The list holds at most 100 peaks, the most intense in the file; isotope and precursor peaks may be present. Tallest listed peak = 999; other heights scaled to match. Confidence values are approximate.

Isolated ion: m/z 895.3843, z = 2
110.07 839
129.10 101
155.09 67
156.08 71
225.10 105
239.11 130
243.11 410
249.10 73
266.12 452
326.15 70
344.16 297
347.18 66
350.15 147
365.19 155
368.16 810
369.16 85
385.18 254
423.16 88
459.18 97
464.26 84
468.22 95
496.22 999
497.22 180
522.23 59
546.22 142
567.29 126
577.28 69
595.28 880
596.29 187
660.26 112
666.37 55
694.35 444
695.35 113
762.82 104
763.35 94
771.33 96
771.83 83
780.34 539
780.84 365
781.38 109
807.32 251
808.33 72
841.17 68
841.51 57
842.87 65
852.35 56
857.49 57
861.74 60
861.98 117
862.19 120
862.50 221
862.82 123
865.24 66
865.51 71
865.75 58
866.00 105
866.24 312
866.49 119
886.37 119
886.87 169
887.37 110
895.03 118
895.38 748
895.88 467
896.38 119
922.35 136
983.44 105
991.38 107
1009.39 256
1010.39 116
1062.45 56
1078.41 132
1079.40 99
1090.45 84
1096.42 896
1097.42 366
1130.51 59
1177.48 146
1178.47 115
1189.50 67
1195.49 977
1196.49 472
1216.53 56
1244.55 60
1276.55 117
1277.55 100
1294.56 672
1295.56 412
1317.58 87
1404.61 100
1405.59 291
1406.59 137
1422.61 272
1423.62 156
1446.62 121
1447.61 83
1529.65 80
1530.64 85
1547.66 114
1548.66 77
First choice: TEHQVVSSDFNSDTHS (very high, 99%)
Mods: none
Formula: C73H108N22O31
Mass error: -0.6 ppm
Explained intensity: 76%
Bond coverage: 14 of 15
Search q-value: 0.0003
From protein: Glyceraldehyde-3-phosphate dehydrogenase (GAPDH, P04406)
Measured neutral mass: 1788.754 Da
What each peak is:
243.11	y(2)
344.16	y(3)
459.18	y(4)
546.22	y(5)
660.26	y(6)
807.32	y(7)
922.35	y(8)
1009.39	y(9)
1096.42	y(10)
1195.49	y(11)
1294.56	y(12)
1422.61	y(13)
780.34	y(14)++
368.16	b(3)
496.22	b(4)
595.28	b(5)
694.35	b(6)
983.44	b(9)
1130.51	b(10)
1244.55	b(11)
1446.62	b(13)
1547.66	b(14)
842.87	b(15)++
225.10	y(2)-H2O
326.15	y(3)-H2O
991.38	y(9)-H2O
1078.41	y(10)-H2O
1177.48	y(11)-H2O
1178.47	y(11)-NH3
1276.55	y(12)-H2O
1404.61	y(13)-H2O
1405.59	y(13)-NH3
350.15	b(3)-H2O
577.28	b(5)-H2O
1529.65	b(14)-H2O
1530.64	b(14)-NH3
468.22	a(4)
567.29	a(5)
886.37	parent-H2O++
886.87	parent-NH3++
239.11	int. TH
266.12	int. HQ
365.19	int. HQV
464.26	int. HQVV
110.07	Imm-H
369.16	b(3) isotope
497.22	b(4) isotope
596.29	b(5) isotope
695.35	b(6) isotope
780.84	y(14)++ isotope
808.33	y(7) isotope
887.37	parent-NH3++ isotope
1010.39	y(9) isotope
1097.42	y(10) isotope
1196.49	y(11) isotope
1277.55	y(12)-H2O isotope
1295.56	y(12) isotope
1406.59	y(13)-NH3 isotope
1423.62	y(13) isotope
1548.66	b(14) isotope

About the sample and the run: The study covers Escherichia coli and Homo sapiens. Experimental condition: strain: A549; material: cells. Measurement was carried out with no protease digestion. Acquisition: HCD on Orbitrap Exploris 480.